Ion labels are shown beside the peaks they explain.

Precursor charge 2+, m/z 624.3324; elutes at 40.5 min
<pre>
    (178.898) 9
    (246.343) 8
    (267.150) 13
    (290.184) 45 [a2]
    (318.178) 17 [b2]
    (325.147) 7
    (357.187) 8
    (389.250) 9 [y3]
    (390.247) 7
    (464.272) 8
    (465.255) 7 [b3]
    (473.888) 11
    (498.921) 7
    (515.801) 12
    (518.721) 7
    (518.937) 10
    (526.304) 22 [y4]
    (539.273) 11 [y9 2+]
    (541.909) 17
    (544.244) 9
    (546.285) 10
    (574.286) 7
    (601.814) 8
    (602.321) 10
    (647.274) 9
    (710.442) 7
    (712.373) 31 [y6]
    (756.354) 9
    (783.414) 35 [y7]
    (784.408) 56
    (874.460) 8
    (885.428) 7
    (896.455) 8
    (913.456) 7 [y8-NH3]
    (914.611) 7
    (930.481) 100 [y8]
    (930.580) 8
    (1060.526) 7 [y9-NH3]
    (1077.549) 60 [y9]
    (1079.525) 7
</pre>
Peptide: (+57.02)-LFFAGEHTIR (prob. 80%)
Precursor neutral mass: 1246.650 Da

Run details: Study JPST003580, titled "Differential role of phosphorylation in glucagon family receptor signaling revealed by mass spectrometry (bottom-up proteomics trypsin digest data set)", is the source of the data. The biological source of the sample is Homo sapiens. The sample: strain: FreeStyle 293-F; material: cells; treatment: GIP (1-42); dose: 1 µM; time: 10 min. Digestion of the proteins employed trypsin.